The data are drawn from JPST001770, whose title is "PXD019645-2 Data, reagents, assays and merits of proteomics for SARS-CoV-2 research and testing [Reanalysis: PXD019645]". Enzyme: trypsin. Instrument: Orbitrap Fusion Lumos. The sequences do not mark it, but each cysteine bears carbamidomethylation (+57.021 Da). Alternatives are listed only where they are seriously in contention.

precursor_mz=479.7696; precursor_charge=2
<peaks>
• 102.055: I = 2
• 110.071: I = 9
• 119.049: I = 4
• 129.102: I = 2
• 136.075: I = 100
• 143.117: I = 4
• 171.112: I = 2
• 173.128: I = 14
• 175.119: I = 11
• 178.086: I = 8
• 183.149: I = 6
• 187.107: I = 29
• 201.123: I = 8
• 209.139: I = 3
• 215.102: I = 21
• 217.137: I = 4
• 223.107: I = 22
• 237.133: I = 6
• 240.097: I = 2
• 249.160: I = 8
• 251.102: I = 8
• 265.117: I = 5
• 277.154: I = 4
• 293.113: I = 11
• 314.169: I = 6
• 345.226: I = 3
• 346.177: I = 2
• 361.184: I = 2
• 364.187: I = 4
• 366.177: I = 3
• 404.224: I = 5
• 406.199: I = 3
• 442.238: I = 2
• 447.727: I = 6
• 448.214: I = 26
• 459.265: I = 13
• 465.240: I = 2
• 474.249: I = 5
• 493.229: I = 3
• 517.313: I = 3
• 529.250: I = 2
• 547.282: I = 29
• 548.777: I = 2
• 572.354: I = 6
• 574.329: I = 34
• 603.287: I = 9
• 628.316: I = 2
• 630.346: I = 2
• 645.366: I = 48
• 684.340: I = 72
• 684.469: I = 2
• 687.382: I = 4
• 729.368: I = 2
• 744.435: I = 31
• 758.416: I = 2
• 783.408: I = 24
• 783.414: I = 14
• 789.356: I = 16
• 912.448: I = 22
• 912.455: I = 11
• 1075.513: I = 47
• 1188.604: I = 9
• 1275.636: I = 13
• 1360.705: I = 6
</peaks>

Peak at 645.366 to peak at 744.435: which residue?
Observed 99.069, residue mass 99.068, matched to valine (V).

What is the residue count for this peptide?
9 amino acid residues.

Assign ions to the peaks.
- y1, 175.119
- a2, 187.107
- b2, 215.102
- b3, 314.169
- y3, 404.224
- y4, 517.313
- y5, 574.329
- y6, 645.366
- y7, 744.435

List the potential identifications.
DVVAGLTQR - 99%

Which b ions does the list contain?
b2 and b3.

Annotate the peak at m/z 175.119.
m/z 175.119 is due to y1, that is, the last residue (R), charge 1+.